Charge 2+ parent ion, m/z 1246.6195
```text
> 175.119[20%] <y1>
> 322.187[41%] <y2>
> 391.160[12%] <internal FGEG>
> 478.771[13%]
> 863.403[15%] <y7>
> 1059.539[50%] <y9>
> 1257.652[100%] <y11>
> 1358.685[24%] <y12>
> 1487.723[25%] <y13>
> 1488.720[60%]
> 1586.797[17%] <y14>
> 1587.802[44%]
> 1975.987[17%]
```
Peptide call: IAFGEGPSFVETPTPVGHAFEFR (fairly high, 90%)
Mods: none
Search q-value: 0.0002
Measured neutral mass: 2491.224 Da
Stretches of unproven order: I1-F9, P13-T14, P15-V16, G17-E21

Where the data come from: The sample under study is from Microbacterium sp. Experimental condition: strain: HG3. The protein sample was treated with trypsin for digestion. MS used: Q Exactive HF.